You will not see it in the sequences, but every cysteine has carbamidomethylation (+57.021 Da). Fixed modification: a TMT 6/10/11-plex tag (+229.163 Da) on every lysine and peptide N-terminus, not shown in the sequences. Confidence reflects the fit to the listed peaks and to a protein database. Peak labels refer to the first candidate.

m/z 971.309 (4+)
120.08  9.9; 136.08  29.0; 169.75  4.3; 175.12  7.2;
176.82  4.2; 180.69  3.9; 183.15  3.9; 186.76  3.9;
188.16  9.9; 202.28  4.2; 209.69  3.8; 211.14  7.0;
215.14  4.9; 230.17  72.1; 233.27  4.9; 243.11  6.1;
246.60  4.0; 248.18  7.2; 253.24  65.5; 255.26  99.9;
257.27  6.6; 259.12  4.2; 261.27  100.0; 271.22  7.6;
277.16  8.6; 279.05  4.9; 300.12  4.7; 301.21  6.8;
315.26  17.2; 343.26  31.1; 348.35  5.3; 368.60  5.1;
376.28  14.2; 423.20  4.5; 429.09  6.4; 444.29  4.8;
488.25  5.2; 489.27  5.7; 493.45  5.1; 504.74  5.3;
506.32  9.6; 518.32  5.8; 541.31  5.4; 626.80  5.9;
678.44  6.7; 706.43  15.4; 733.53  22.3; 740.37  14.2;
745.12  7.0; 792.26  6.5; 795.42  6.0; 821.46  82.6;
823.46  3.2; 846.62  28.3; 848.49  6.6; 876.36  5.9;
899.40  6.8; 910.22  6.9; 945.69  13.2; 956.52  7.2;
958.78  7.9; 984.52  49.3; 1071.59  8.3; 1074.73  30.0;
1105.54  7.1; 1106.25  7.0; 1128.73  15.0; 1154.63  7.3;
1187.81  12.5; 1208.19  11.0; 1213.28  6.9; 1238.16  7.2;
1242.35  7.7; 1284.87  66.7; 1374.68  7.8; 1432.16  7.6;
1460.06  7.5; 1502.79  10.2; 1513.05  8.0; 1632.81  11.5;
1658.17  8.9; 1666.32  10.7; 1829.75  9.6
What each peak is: 376.28: y1 | 733.53: y2 | 846.62: y3 | 945.69: y4 | 1074.73: y5 | 1187.81: y6 | 1284.87: y7 | 343.26: b1 | 506.32: b2 | 706.43: b4 | 821.46: b5 | 984.52: b6 | 1154.63: b8 | 315.26: a1 | 678.44: a4 | 136.08: immonium Y | 230.17: intact tag
Peptide: LYTVDYLGNMTGGRPVLYINQPIEVLKK (prob. 90%)
Modifications: only the fixed ones
Elemental formula: C171[13C]12H296N39[15N]3O47S
Calculated monoisotopic mass: 3881.2097 Da
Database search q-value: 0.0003
Protein: Bleomycin hydrolase (MGAL_10B074276, A0A8B6C004)
Precursor neutral mass: 3881.207 Da
Stretches of unproven order: T3-V4, L7-G8, N9-Q21

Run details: The sample material stems from Mytilus galloprovincialis. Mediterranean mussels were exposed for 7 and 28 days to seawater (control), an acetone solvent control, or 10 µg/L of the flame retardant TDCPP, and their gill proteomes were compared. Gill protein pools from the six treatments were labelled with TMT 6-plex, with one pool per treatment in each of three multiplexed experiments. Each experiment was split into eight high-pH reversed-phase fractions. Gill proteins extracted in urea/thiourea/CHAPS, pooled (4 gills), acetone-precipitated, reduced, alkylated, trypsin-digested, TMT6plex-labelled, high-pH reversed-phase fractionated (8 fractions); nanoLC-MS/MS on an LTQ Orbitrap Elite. The sample: run type: fraction series; material: gills; mixed conditions: control, solvent control (acetone) and TDCPP 10 µg/L at 7 and 28 days; extract: high pH reversed-phase peptide fraction; fraction: fraction 8. Digested with trypsin. For these measurements the instrument was LTQ Orbitrap Elite.